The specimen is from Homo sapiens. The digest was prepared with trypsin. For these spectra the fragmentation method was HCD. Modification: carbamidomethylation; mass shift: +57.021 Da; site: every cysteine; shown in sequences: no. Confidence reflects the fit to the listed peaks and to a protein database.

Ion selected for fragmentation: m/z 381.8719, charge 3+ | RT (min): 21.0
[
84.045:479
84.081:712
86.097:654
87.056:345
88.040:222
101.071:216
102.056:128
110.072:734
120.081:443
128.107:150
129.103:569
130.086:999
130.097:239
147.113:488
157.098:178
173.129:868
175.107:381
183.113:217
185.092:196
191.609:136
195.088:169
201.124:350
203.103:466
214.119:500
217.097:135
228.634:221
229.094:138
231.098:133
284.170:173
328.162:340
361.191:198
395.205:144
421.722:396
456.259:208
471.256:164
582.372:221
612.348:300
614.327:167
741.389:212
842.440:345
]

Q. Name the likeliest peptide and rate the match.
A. {"TTVTESLQHK": "confident"}

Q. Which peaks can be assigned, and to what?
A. 147.113 -> y1, 284.170 -> y2, 612.348 -> y5, 741.389 -> y6, 842.440 -> y7, 421.722 -> y7(2+), 471.256 -> y8(2+), 203.103 -> b2, 129.103 -> y1-18, 130.086 -> y1-17, 395.205 -> y3-17, 185.092 -> b2-18, 175.107 -> a2, 173.129 -> TV-28 internal, 183.113 -> TV-18 internal, 201.124 -> TV internal, 231.098 -> TE internal, 84.045 -> immonium E-18, 84.081 -> immonium K-17, 86.097 -> immonium L/I, 101.071 -> immonium Q, 102.056 -> immonium E, 110.072 -> immonium H

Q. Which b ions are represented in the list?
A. b2.

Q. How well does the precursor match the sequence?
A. The expected m/z is 381.8717, making the error +0.6 ppm.

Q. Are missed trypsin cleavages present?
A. No.

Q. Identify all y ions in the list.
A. y1, y2, y5, y6, y7 and y8.